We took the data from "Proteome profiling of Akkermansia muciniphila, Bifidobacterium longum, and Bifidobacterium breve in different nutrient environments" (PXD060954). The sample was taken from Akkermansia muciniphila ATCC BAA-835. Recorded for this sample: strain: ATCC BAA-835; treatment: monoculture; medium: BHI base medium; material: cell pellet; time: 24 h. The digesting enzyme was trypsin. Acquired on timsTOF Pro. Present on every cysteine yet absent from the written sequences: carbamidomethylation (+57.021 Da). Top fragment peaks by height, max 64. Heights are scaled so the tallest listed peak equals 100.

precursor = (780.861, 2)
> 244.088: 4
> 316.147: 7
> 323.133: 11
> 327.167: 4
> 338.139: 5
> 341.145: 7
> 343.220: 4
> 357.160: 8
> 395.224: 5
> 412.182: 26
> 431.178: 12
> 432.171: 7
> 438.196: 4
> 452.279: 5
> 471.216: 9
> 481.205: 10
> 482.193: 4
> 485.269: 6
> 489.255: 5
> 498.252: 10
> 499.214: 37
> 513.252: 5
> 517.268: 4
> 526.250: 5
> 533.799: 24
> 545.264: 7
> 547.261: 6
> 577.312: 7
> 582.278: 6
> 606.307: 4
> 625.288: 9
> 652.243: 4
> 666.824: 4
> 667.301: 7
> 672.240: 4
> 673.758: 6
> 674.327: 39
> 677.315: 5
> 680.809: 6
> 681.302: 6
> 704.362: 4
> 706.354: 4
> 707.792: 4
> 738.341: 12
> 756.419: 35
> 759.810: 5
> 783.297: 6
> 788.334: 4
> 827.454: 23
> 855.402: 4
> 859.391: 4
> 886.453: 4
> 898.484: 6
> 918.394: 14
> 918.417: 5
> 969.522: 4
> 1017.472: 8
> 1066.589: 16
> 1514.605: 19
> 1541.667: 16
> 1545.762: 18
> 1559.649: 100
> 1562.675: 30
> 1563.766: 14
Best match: TVDDIVDEPGM(+15.99)TPR
Est. probability: 90%
PTMs: oxidation on M11
Molecular formula: C64H105N17O26S
Theoretical neutral mass: 1559.7137 Da
Backbone bonds with an ion: 6 of 13
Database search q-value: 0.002
From protein: Squalene/phytoene synthase (Amuc_1464, B2UL13)
Protein positions: 39-52
Organism: Akkermansia muciniphila
Order not shown by the fragments: T1-V2, D7-E8, P9-R14
Interpreted peaks: b3 316.147; b4 431.178; b5-H2O 526.250; y6 674.327; y12(2+) 680.809; y8 918.394; y9 1017.472